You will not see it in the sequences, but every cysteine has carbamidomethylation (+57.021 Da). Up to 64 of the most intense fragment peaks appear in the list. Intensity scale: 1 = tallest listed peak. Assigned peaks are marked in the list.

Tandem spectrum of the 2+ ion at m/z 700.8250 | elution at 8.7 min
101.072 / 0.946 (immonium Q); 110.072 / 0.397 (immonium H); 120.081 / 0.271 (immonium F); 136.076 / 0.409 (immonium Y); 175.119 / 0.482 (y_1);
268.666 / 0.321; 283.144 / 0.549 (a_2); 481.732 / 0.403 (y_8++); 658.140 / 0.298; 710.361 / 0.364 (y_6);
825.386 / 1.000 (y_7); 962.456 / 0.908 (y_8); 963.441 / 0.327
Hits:
#1 FYQHDNANVHR | fairly high, 90%
Elemental formula: C61H85N21O18 | Monoisotopic mass: 1399.6381 Da | Error: -1.9 ppm | Backbone bonds with an ion: 4 of 10 | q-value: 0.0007 | Taxon: Myxococcus xanthus

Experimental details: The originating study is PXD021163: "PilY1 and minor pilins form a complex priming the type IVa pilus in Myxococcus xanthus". Material from Myxococcus xanthus DK 1622 was analysed. The sample: strain: DK1622 derivative. Protease for the digest: trypsin. The data come from Q Exactive.